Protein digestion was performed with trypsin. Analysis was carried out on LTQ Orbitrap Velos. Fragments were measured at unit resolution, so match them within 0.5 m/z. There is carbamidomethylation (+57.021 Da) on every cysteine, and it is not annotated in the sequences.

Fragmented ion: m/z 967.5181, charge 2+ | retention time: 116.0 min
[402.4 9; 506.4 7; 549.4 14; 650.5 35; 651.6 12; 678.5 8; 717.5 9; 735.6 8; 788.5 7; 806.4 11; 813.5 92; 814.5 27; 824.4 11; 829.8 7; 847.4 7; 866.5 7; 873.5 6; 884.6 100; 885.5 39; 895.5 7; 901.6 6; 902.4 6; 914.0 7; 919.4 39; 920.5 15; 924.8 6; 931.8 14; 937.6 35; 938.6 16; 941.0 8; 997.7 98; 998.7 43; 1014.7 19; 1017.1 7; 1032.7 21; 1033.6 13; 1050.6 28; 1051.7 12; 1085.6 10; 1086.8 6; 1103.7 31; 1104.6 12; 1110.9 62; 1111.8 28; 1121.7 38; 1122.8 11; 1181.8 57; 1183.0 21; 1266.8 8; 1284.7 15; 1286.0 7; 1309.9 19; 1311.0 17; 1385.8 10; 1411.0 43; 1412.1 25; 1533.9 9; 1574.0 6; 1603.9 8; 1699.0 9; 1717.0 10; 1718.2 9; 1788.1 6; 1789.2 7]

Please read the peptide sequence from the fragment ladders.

With a charge of 2+, the precursor at m/z 967.5181 amounts to 1933.022 Da as a neutral molecule.

With water plus a proton (19.018) as the starting point, the y ladder from the C-terminus reads:
y ion 402.4: +383.4 = a gap, not read here
y ion 549.4: +147.0 = F
y ion 650.5: +101.1 = T
y ion 813.5: +163.0 = Y
y ion 884.6: +71.1 = A
y ion 997.7: +113.1 = L/I
y ion 1110.9: +113.2 = L/I
y ion 1181.8: +70.9 = A
y ion 1309.9: +128.1 = K/Q
y ion 1411.0: +101.1 = T
y ion 1574.0: +163.0 = Y
From the end of the y ladder to the whole peptide (MH+): 360.0 = a gap, not read here

b series, N-terminal end first, starting from the mass of a proton (1.007):
b ion 824.4: +823.4 = a gap, not read here
b ion 937.6: +113.2 = L/I
b ion 1050.6: +113.0 = L/I
b ion 1121.7: +71.1 = A
b ion 1284.7: +163.0 = Y
b ion 1385.8: +101.1 = T
b ion 1603.9: +218.1 = tentatively A + F, or A + M(+15.99), or M + S, order unknown
b ion 1717.0: +113.1 = L/I
b ion 1788.1: +71.1 = A
Gap from the last b ion to MH+ - H2O: 127.9 = K/Q

Between the cleavages of b 1603.9 and y 402.4, by the precursor mass: 71.3 = A

Partial sequence: [360.0]YT(K/Q)ALLAYTFALA(K/Q). Read L as L or I.

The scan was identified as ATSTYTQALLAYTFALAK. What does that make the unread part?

360.0: ATST, 360.164 by calculation
Peptide mass: 1933.020 Da (calculated).

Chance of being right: 99%
Fragment matches: 402.4 is y4 | 549.4 is y5 | 650.5 is y6 | 813.5 is y7 | 884.6 is y8 | 997.7 is y9 | 1110.9 is y10 | 1181.8 is y11 | 1309.9 is y12 | 1411.0 is y13 | 1574.0 is y14 | 824.4 is b8 | 937.6 is b9 | 1050.6 is b10 | 1121.7 is b11 | 1284.7 is b12 | 1385.8 is b13 | 1603.9 is b15 | 1717.0 is b16 | 1788.1 is b17 | 866.5 is y8-H2O | 506.4 is b5-H2O | 735.6 is b7-H2O | 806.4 is b8-H2O | 1032.7 is b10-H2O | 1103.7 is b11-H2O | 1266.8 is b12-H2O | 1699.0 is b16-H2O | 651.6 is y6+i | 814.5 is y7+i | 885.5 is y8+i | 938.6 is b9+i | 998.7 is y9+i | 1051.7 is b10+i | 1111.8 is y10+i | 1122.8 is b11+i | 1183.0 is y11+i | 1311.0 is y12+i | 1412.1 is y13+i | 1789.2 is b17+i